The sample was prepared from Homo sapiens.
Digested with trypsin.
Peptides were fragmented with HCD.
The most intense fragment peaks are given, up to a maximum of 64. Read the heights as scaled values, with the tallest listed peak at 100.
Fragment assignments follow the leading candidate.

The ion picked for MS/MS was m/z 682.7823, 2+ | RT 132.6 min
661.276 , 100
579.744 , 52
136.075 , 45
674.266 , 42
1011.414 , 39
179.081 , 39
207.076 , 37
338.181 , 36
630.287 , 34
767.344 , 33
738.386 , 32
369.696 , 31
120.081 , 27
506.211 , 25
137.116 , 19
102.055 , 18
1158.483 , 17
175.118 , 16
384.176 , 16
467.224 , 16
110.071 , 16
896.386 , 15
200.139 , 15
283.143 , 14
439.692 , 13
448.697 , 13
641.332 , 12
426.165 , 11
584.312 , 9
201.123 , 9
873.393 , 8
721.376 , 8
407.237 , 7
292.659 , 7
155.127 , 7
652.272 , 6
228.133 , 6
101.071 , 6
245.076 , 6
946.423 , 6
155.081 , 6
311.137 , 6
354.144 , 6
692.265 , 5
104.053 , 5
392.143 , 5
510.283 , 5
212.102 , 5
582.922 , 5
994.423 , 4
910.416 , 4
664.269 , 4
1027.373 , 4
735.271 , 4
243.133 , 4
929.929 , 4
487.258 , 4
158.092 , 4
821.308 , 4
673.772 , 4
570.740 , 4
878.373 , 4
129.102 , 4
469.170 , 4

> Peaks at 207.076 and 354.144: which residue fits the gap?
Between the peaks lies a gap of 147.068, matching phenylalanine (F), for which the residue mass is 147.068.

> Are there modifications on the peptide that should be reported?
Yes. On the peptide: carbamylation on the N-terminus.

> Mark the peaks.
102.055 imm. E, 110.071 imm. H, 120.081 imm. F, 136.075 imm. Y, 158.092 y1-NH3, 175.118 y1, 179.081 a1, 207.076 b1, 245.076 int DE, 338.181 y2, 354.144 b2, 384.176 y5++, 392.143 int FDE, 439.692 y6-H2O++, 448.697 y6++, 467.224 y3, 469.170 b3, 506.211 y7++, 570.740 y8-H2O++, 579.744 y8++, 630.287 y4, 673.772 prec-H2O++, 674.266 prec-NH3++, 735.271 b5, 767.344 y5, 878.373 y6-H2O, 896.386 y6, 1011.414 y7, 1027.373 b7, 1158.483 y8

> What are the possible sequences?
[Carbamyl]-YFDEHYEYR
ID confidence: almost certain

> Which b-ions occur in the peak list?
b1, b2, b3, b5 and b7.

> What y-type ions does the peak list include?
y1, y2, y3, y4, y5, y6, y7 and y8.

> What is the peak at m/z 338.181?
Peak at m/z 338.181, assigned y2: the last 2 residues (YR), charge 1+.

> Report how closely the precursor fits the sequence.
Calculated m/z: 682.7807; error: +2.3 ppm.